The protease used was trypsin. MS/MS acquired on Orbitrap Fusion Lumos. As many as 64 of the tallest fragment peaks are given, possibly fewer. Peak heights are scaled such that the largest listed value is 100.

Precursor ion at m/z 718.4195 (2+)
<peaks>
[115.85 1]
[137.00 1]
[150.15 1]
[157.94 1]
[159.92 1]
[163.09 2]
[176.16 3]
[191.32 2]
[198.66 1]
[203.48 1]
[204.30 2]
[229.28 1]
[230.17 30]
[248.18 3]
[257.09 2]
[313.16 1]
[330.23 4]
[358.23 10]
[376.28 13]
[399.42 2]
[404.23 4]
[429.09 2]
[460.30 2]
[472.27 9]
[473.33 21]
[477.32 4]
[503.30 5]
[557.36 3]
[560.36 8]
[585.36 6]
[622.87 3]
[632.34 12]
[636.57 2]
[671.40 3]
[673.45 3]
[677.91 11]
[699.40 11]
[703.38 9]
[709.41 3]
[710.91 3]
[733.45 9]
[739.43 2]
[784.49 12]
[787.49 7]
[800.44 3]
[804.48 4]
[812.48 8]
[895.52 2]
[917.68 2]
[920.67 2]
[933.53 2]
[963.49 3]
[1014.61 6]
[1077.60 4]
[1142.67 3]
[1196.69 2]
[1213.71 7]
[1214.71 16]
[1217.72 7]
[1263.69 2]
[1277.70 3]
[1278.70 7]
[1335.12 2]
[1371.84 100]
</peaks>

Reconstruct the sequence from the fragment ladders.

For the precursor at m/z 718.4195 in charge state 2+, the neutral mass is 1434.824 Da.

b ions in order from the N-terminus, measured from a proton (1.007):
b1 358.23: +357.22 = Q with the terminal +229.16
b2 472.27: +114.04 = N
b3 585.36: +113.09 = L/I
b4 699.40: +114.04 = N
b5 812.48: +113.08 = L/I
From the final b ion to the full peptide (MH+, water subtracted): 605.34 = a gap, not read here

Partial sequence: (tmt)-QNLNL[605.34]. Any L could be I.

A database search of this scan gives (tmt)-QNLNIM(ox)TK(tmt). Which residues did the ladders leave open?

605.34 = M(ox)TK(tmt) (calculated 605.341)
Total: 1434.827 Da calculated, 1434.824 Da from the precursor.

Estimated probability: 99%
Explained peaks:
230.17: cleaved tag
330.23: a1
358.23: b1
376.28: y1
460.30: y2-NH3
472.27: b2
477.32: y2
557.36: a3
560.36: y3-CH4SO
585.36: b3
671.40: a4
673.45: y4-CH4SO
699.40: b4
709.41: precursor-H2O++
784.49: a5
787.49: y5-CH4SO
812.48: b5
895.52: b6-CH4SO
1014.61: y7-CH4SO